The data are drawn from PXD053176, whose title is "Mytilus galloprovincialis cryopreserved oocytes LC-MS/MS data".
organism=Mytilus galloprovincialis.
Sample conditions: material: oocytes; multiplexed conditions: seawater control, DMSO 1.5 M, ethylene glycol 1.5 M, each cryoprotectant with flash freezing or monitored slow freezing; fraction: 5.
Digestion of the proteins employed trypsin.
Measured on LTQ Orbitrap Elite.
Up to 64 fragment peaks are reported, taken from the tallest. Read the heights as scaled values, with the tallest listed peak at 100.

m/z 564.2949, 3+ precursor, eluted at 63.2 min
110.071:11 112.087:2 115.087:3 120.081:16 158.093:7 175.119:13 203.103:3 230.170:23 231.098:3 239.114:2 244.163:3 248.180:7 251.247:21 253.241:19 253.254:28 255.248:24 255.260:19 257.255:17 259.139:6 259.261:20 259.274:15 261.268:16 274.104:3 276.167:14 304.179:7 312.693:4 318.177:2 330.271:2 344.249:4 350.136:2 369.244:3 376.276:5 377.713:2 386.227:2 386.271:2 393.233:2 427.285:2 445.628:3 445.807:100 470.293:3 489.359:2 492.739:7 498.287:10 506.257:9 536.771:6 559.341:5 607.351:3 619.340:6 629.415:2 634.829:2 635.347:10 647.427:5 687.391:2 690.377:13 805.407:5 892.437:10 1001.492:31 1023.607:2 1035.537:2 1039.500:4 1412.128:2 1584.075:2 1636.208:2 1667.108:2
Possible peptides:
- [TMT6plex]-REHFSDAITETR (very strong, 99%)
PTMs: a TMT 6/10/11-plex tag on the N-terminus
Elemental formula: C69[13C]4H116N21[15N]O24
Monoisotopic mass: 1689.8637 Da
Mass error: -0.5 ppm
Matched intensity: 37%
Backbone bonds with an ion: 9 of 11
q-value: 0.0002
Peak labels: 1001.492 (b6), 230.170 (whole tag), 120.081 (immonium F), 276.167 (y2), 175.119 (y1), 690.377 (y6), 110.071 (immonium H), 498.287 (b2-17), 892.437 (y8), 635.347 (b3-17), 506.257 (y4), 492.739 (b6-17(2+)), 158.093 (y1-17), 259.139 (y2-17), 619.340 (y5), 536.771 (b7(2+)), 805.407 (y7), 1039.500 (y9), 274.104 (int. SDA), 386.271 (b1), 634.829 (b9-18(2+)), 318.177 (b3-17(2+)), 112.087 (immonium R-17), 350.136 (int. FSD)